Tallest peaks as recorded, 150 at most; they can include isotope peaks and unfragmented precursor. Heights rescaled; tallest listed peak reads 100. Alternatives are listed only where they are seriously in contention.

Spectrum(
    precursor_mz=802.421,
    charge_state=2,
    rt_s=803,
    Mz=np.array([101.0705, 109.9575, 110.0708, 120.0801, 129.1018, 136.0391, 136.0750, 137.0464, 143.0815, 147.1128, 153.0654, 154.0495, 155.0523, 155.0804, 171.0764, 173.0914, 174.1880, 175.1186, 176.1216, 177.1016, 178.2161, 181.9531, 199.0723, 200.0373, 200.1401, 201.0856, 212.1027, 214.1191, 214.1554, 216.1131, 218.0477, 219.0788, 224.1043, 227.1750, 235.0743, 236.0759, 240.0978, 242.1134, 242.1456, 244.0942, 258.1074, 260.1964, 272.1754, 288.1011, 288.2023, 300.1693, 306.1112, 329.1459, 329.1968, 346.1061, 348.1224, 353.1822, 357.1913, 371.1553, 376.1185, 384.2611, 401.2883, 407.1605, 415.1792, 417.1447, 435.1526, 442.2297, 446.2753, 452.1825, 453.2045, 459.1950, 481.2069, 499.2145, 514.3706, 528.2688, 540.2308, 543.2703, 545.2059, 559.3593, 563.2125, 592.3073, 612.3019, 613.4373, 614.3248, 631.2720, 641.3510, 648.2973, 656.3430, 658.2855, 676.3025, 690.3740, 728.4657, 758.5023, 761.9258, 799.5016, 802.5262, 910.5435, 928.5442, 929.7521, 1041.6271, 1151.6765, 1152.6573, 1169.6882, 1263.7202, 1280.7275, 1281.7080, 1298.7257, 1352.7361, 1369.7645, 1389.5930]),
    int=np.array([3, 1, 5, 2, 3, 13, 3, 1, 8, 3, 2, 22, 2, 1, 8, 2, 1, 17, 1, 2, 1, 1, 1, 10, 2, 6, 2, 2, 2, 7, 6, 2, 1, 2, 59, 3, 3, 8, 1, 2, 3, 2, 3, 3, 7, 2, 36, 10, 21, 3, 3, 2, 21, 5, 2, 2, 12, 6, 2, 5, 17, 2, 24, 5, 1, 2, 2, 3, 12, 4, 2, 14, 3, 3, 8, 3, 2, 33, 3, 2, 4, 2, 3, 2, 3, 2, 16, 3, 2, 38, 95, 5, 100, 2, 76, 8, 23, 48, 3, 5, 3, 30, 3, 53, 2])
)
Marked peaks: 175.1186 y1; 288.2023 y2; 401.2883 y3; 514.3706 y4; 613.4373 y5; 728.4657 y6; 799.5016 y7; 928.5442 y8; 1041.6271 y9; 1169.6882 y10; 1298.7257 y11; 1369.7645 y12; 235.0743 b2; 306.1112 b3; 435.1526 b4; 563.2125 b5; 676.3025 b6; 384.2611 y3-NH3; 1151.6765 y10-H2O; 1152.6573 y10-NH3; 1280.7275 y11-H2O; 1281.7080 y11-NH3; 641.3510 y11-NH3++; 1352.7361 y12-NH3; 171.0764 b2-CH4SO; 242.1134 b3-CH4SO; 288.1011 b3-H2O; 371.1553 b4-CH4SO; 417.1447 b4-H2O; 499.2145 b5-CH4SO; 545.2059 b5-H2O; 612.3019 b6-CH4SO; 658.2855 b6-H2O; 407.1605 a4; 648.2973 a6; 173.0914 int AE-CO; 201.0856 int AE; 219.0788 int M(ox)A; 227.1750 int IL; 240.0978 int EQ-H2O; 258.1074 int EQ; 329.1459 int AEQ; 348.1224 int M(ox)AE; 415.1792 int EADV; 442.2297 int AEQI; 101.0705 immonium Q; 176.1216 y1 isotope; 236.0759 b2 isotope
Match: SM(ox)AEQIEADVILLR - 0.99
Modifications: oxidation on M2
Monoisotopic mass: 1602.8287 Da
Intensity explained: 67%
Backbone bonds with an ion: 12 of 13
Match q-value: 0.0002
Neutral mass: 1602.827 Da

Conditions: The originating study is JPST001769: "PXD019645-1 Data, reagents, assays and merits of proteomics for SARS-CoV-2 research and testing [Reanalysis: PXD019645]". The peptides come from proteins digested with trypsin. Spectra from Orbitrap Fusion Lumos.